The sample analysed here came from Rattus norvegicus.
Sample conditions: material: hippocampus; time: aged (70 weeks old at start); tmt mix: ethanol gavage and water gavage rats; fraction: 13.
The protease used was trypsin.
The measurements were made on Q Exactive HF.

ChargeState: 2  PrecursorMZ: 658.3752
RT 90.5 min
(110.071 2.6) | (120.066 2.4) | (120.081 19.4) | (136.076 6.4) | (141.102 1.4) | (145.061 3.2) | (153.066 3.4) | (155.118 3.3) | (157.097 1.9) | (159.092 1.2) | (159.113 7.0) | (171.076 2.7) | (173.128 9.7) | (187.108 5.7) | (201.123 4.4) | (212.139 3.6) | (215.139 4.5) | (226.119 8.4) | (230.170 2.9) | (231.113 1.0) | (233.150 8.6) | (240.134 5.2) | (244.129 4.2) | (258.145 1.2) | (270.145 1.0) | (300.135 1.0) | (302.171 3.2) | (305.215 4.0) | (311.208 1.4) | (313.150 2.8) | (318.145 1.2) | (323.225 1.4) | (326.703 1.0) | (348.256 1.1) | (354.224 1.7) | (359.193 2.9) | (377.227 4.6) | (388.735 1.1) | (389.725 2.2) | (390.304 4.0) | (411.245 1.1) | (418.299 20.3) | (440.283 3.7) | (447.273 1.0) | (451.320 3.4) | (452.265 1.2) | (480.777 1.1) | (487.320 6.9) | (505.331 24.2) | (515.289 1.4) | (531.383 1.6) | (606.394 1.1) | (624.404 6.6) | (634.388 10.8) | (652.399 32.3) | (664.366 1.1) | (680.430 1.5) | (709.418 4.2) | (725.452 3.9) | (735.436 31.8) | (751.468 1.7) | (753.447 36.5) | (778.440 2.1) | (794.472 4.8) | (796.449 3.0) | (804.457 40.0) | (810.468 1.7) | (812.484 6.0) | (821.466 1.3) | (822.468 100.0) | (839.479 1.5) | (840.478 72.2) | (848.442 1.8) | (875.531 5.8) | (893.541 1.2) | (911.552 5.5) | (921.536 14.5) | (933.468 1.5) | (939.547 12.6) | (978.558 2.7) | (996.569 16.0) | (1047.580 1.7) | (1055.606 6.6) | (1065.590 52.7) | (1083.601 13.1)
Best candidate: (+304.21)-LSFTSVGSIT
Probability correct: 99%
Alternative assignments: -
Formula: C53[13C]7H99N11[15N]2O19
Theoretical neutral mass: 1314.7356 Da
Matched intensity: 81%
Bonds covered: 9 of 9
Protein's organism: Rattus norvegicus
Residues whose order the peaks leave open: none
Annotated peaks: {"120.066": "y1", "233.150": "y2", "418.299": "b1", "505.331": "b2", "652.399": "b3", "753.447": "b4", "840.478": "b5", "939.547": "b6", "996.569": "b7", "1083.601": "b8", "215.139": "y2-H2O", "302.171": "y3-H2O", "359.193": "y4-H2O", "487.320": "b2-H2O", "634.388": "b3-H2O", "735.436": "b4-H2O", "822.468": "b5-H2O", "921.536": "b6-H2O", "978.558": "b7-H2O", "1065.590": "b8-H2O", "390.304": "a1", "624.404": "a3", "725.452": "a4", "812.484": "a5", "911.552": "a6", "1055.606": "a8", "145.061": "internal GS", "157.097": "internal VG", "159.113": "internal SV-CO", "173.128": "internal SI-CO", "187.108": "internal SV", "201.123": "internal SI", "226.119": "internal SVG-H2O", "240.134": "internal GSI-H2O", "244.129": "internal SVG", "258.145": "internal GSI", "120.081": "imm(F)", "305.215": "cleaved tag"}